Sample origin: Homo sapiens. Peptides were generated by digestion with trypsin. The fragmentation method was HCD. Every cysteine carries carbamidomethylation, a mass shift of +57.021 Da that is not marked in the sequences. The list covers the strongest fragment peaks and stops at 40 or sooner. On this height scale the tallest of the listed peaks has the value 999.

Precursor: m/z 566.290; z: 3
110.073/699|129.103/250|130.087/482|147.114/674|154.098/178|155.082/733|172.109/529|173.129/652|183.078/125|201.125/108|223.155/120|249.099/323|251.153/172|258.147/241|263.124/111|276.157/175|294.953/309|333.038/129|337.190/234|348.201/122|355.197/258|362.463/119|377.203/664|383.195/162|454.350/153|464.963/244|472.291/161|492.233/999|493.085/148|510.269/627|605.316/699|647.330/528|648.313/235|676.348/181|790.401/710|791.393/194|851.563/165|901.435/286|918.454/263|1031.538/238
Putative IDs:
1) QASIQHIQNAIDTEK at M+1	more likely than not, 65%
2) Q[Deamidated]ASIQHIQNAIDTEK	less likely, 15%
3) QASIQ[Deamidated]HIQNAIDTEK	less likely, 5%
Protein: ATP synthase peripheral stalk subunit b, mitochondrial (ATP5PB, P24539)
Precursor neutral mass: 1695.848 Da (M+1 peak)
Marked peaks (best match):
110.073,immonium H
129.103,y1-H2O
130.087,y1-NH3
147.114,y1
172.109,a2
173.129,int SI-CO
183.078,b2-NH3
201.125,int SI
223.155,int HI-CO
251.153,int HI
258.147,y2-H2O
276.157,y2
377.203,y3
383.195,b4-NH3
492.233,y4
510.269,b5-H2O
605.316,y5
647.330,b6-H2O
648.313,b6-NH3
676.348,y6
790.401,y7
901.435,y8-NH3
918.454,y8
1031.538,y9